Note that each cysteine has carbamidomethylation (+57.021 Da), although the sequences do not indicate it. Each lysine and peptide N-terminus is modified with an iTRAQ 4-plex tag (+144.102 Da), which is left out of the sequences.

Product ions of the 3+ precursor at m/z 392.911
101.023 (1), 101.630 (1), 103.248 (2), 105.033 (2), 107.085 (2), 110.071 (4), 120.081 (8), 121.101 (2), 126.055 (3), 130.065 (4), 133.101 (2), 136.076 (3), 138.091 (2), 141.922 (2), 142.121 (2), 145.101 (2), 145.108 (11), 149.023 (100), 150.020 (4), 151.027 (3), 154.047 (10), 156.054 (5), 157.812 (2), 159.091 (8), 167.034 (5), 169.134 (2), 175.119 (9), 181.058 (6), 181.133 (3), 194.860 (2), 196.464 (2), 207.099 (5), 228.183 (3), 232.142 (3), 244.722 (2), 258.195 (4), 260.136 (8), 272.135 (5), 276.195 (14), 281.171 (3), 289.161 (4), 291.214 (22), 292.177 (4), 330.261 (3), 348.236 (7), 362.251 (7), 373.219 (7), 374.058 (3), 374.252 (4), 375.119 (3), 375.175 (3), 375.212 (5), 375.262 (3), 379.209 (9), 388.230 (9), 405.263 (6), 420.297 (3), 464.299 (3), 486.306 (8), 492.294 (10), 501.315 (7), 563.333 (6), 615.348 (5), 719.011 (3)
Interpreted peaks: 175.119: y1 | 289.161: y2 | 388.230: y3 | 501.315: y4 | 232.142: b1 | 379.209: b2 | 492.294: b3 | 563.333: b4 | 272.135: y2-NH3 | 464.299: a3 | 120.081: imm F | 145.108: tag ion
Top candidate: SFLALLVNR 99%
Calculated monoisotopic mass: 1175.7148 Da | Intensity explained: 21% | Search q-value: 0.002 | Taxon: Mus musculus | Order not fixed by the main ion series: none

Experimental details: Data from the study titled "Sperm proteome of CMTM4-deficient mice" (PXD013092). Source species: Mus musculus. The sample: material: sperm; itraq mix: Cmtm4 knockout and wild type. Proteins were cut into peptides with trypsin. The instrument was Q Exactive.